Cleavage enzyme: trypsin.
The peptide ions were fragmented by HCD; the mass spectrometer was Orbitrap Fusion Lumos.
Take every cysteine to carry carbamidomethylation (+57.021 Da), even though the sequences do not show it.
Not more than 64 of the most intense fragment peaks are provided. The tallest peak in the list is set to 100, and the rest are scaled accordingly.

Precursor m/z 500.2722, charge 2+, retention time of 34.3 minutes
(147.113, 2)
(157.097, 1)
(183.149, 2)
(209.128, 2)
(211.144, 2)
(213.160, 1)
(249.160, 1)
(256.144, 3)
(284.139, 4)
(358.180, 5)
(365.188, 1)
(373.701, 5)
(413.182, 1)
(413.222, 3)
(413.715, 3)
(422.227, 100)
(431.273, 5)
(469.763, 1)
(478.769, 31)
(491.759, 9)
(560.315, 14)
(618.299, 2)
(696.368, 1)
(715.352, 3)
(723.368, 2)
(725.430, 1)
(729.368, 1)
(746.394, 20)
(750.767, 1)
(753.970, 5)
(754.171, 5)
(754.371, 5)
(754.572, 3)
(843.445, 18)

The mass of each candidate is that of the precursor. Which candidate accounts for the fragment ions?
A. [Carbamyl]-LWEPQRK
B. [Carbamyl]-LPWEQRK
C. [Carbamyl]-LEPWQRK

Answer: B

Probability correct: 90%
Fragment assignments:
- 147.113: y1
- 431.273: y3
- 560.315: y4
- 746.394: y5
- 373.701: y5++
- 843.445: y6
- 422.227: y6++
- 157.097: b1
- 729.368: y5-NH3
- 365.188: y5-NH3++
- 413.222: y6-H2O++
- 413.715: y6-NH3++
- 491.759: precursor-NH3++
- 256.144: PW-CO internal
- 284.139: PW internal
- 413.182: PWE internal